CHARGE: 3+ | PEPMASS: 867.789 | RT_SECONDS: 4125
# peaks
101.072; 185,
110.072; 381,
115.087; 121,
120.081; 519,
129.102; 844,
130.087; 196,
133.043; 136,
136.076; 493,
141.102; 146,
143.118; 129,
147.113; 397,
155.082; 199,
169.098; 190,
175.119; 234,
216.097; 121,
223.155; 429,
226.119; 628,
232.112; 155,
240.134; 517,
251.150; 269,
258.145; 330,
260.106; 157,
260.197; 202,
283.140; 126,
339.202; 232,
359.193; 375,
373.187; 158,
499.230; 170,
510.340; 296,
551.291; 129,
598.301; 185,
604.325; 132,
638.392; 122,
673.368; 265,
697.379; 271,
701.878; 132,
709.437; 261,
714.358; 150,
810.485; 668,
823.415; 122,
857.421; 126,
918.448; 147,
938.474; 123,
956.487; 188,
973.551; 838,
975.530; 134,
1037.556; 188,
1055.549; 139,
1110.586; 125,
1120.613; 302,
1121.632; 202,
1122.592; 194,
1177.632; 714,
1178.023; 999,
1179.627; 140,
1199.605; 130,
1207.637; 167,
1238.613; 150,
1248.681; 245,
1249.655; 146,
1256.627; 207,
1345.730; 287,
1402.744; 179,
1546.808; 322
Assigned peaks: y1 147.113; y2 260.197; y4 510.340; y5 638.392; y6 709.437; y7 810.485; y8 973.551; y9 1120.613; y10 1177.632; y11 1248.681; y12 1345.730; y12^2+ 673.368; y13 1402.744; y13^2+ 701.878; y15 1546.808; b2 258.145; b3 359.193; b7 857.421; b8 956.487; b9 1055.549; b11 1199.605; b12 1256.627; y1-H2O 129.102; y1-NH3 130.087; b2-H2O 240.134; b8-H2O 938.474; b9-H2O 1037.556; b12-H2O 1238.613; internal-PA-CO 141.102; internal-GP 155.082; internal-PA 169.098; internal-HL-CO 223.155; internal-PQ 226.119; internal-C(cam)V-CO 232.112; internal-HL 251.150; internal-C(cam)V 260.106; internal-GPAG 283.140; internal-PQI 339.202; internal-PAGF 373.187; internal-PQIC(cam) 499.230; internal-PQIC(cam)V 598.301; Imm-Q 101.072; Imm-H 110.072; Imm-F 120.081; Imm-C(cam) 133.043; Imm-Y 136.076
Likeliest peptide: EKTPQIC(cam)VVGSGPAGFYTAQHLLK - very strong
Chemical formula: C117H185N31O34S
Calculated mass: 2600.3421 Da
Explained intensity: 79%
Bond coverage: 17 of 23
From protein: NADPH:adrenodoxin oxidoreductase, mitochondrial (FDXR, P22570)
Species: Homo sapiens
Precursor neutral mass: 2600.345 Da

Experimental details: Origin (species): Homo sapiens. How were the ions fragmented? By HCD.